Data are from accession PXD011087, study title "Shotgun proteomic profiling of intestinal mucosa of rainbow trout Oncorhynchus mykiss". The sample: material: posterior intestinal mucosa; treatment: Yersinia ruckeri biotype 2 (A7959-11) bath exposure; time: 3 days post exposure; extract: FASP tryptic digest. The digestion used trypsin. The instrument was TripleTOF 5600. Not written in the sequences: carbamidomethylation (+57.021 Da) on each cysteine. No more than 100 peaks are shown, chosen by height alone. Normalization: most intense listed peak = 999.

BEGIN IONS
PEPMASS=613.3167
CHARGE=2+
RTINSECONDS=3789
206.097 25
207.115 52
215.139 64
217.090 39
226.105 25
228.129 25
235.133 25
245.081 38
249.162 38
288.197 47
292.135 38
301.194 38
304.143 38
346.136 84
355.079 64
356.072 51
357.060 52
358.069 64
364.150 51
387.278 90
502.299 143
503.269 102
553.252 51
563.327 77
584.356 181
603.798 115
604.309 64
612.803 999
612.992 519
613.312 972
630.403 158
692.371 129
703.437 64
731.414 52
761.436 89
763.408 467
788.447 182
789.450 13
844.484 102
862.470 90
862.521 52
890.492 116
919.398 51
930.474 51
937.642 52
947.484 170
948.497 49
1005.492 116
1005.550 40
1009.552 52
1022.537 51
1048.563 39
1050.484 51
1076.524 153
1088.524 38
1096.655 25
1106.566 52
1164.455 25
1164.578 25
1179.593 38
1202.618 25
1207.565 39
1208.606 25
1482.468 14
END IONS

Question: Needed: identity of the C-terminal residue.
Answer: Arginine [R].

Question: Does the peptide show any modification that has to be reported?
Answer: Negative.

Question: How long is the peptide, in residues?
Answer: Number of residues: 10.

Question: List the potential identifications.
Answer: ESFVAEQFLR
Probability: 99%
Alternative assignments: none in contention

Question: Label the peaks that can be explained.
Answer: y2 = 288.197, b3-H2O = 346.136, b3 = 364.150, y4 = 563.327, p-H2O++ = 604.309, p++ = 613.312, y5 = 692.371, y6 = 763.408, y7 = 862.470, y8 = 1009.552

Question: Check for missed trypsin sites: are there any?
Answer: Zero missed sites.